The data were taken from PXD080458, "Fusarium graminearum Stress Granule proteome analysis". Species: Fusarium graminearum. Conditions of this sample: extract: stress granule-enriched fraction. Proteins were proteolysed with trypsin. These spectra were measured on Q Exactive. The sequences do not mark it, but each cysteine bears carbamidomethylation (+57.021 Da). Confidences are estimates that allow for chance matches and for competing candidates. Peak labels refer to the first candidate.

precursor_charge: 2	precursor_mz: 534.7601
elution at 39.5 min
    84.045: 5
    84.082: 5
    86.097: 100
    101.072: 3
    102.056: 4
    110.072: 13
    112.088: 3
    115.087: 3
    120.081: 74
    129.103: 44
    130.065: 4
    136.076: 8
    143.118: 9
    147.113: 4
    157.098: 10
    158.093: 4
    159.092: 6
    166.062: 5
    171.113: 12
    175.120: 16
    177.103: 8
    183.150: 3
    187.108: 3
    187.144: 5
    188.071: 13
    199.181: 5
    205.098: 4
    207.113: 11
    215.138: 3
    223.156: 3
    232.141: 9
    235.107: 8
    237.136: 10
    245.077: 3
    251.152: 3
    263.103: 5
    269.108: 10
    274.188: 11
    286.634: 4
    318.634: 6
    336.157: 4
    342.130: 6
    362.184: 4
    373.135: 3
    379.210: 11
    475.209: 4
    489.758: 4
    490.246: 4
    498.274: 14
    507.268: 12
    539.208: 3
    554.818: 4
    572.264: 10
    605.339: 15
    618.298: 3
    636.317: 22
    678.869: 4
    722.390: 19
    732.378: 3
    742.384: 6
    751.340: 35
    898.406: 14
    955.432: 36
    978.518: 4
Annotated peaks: 175.120 y1; 232.141 y2; 379.210 y3; 507.268 y4; 636.317 y5; 751.340 y6; 898.406 y7; 955.432 y8; 171.113 b2; 158.093 y1-NH3; 362.184 y3-NH3; 490.246 y4-NH3; 618.298 y5-H2O; 143.118 a2; 177.103 int. GF-CO; 205.098 int. GF; 235.107 int. FD-CO; 245.077 int. DE; 263.103 int. FD; 373.135 int. DEQ; 84.045 Imm-E-H2O; 86.097 Imm-L/I; 101.072 Imm-Q; 102.056 Imm-E; 112.088 Imm-R-NH3; 120.081 Imm-F
Peptide call: LGFDEQFGR
Match probability: 99%
Modified residues: none
Formula: C48H69N13O15
Theoretical neutral mass: 1067.5036 Da
Error: +1.9 ppm
Explained intensity: 58%
Bonds covered: 8 of 8
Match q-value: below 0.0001
Source protein: N-acetyltransferase domain-containing protein (FUG_LOCUS431455, A0A2H3H0G8)
Organism: Gibberella zeae